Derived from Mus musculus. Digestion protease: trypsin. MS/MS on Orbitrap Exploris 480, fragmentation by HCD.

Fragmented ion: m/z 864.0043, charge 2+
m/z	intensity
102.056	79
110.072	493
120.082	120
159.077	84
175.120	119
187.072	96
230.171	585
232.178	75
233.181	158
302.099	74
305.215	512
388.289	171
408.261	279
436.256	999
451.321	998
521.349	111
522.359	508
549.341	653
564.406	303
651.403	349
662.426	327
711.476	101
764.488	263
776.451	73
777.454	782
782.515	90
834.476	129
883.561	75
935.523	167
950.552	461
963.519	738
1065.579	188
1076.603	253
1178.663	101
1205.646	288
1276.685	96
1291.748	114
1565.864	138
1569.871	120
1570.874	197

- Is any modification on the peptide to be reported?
  Yes, this peptide carries a TMTpro tag on the N-terminus and a TMTpro tag on K10.

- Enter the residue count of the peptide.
  10 amino acid residues.

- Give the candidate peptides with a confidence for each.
  (+304.21)-MLLDGEIEAK(+304.21) (0.99)

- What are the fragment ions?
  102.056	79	imm. E
110.072	493	unknown
120.082	120	unknown
159.077	84	internal-GE-CO
175.120	119	unknown
187.072	96	internal-GE
230.171	585	unknown
232.178	75	unknown
233.181	158	unknown
302.099	74	internal-DGE
305.215	512	tag ion
388.289	171	unknown
408.261	279	a1+
436.256	999	b1+
451.321	998	y1+
521.349	111	a2+
522.359	508	y2+
549.341	653	b2+
564.406	303	unknown
651.403	349	y3+
662.426	327	b3+
711.476	101	unknown
764.488	263	y4+
776.451	73	unknown
777.454	782	b4+
782.515	90	unknown
834.476	129	b5+
883.561	75	unknown
935.523	167	a6+
950.552	461	y6+
963.519	738	b6+
1065.579	188	y7+
1076.603	253	b7+
1178.663	101	y8+
1205.646	288	b8+
1276.685	96	b9+
1291.748	114	y9+
1565.864	138	unknown
1569.871	120	unknown
1570.874	197	unknown

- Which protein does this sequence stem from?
  Alpha-aminoadipic semialdehyde synthase, mitochondrial (Aass, Q99K67), residues 884 to 893.

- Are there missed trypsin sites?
  Count: 0.

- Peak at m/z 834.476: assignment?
  Peak at m/z 834.476, assigned b5+: the first 5 residues (MLLDG), charge 1+.